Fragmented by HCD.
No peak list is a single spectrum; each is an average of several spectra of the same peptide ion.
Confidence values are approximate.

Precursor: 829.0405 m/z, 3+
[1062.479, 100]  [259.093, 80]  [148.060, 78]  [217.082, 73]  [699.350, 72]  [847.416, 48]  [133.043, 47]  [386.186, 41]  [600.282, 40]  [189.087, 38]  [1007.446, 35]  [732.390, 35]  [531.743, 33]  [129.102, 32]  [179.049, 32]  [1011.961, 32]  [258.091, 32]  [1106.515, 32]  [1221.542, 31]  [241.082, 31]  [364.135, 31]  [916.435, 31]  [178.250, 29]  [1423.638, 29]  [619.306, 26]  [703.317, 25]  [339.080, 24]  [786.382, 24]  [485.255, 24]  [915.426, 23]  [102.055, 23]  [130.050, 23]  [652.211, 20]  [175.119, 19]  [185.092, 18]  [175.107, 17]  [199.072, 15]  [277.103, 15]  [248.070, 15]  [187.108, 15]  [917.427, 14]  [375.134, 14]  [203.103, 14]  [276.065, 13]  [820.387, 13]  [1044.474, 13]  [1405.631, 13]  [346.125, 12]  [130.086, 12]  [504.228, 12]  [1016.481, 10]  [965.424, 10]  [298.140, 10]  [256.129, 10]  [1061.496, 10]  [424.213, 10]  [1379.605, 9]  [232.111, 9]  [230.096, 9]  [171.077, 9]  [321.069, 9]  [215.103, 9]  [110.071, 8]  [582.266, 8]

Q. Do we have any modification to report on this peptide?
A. Yes, the following: carbamidomethylation on C9 and carbamidomethylation on C15.

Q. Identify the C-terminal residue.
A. E, glutamate.

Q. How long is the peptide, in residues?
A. It has 22 residues.

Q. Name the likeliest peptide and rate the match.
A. KSTSSQLDC[Carbamidomethyl]VDTTPC[Carbamidomethyl]KVDVSEE (99%)

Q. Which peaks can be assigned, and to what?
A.
| m/z | ion |
|---|---|
| 102.055 | imm. E |
| 130.050 | y1-H2O |
| 133.043 | imm. C(cam) |
| 148.060 | y1 |
| 171.077 | internal ST-H2O |
| 175.107 | internal TT-CO |
| 185.092 | internal TT-H2O |
| 187.108 | internal VS |
| 189.087 | internal ST |
| 199.072 | internal DT-H2O |
| 203.103 | internal TT |
| 215.103 | internal VD |
| 217.082 | internal DT |
| 230.096 | internal PC[Carbamidomethyl]-CO |
| 248.070 | internal DC[Carbamidomethyl]-CO |
| 258.091 | internal PC[Carbamidomethyl] |
| 259.093 | y2-H2O |
| 276.065 | internal DC[Carbamidomethyl] |
| 277.103 | y2 |
| 346.125 | y3-H2O |
| 364.135 | y3 |
| 375.134 | internal DC[Carbamidomethyl]V |
| 386.186 | internal PC[Carbamidomethyl]K |
| 424.213 | b8²⁺ |
| 485.255 | internal PC[Carbamidomethyl]KV |
| 504.228 | b9²⁺ |
| 531.743 | y9²⁺ |
| 582.266 | y10²⁺ |
| 600.282 | internal PC[Carbamidomethyl]KVD |
| 619.306 | b6 |
| 699.350 | internal PC[Carbamidomethyl]KVDV |
| 703.317 | b13-H2O²⁺ |
| 732.390 | b7 |
| 847.416 | b8 |
| 965.424 | y8 |
| 1007.446 | b9 |
| 1011.961 | b18²⁺ |
| 1044.474 | y9-H2O |
| 1061.496 | b19²⁺ |
| 1062.479 | y9 |
| 1106.515 | b10 |
| 1221.542 | b11 |
| 1379.605 | y12 |
| 1405.631 | b13-H2O |
| 1423.638 | b13 |

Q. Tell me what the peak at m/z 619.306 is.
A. The peak at m/z 619.306 is b6: the first 6 residues (KSTSSQ), charge 1+.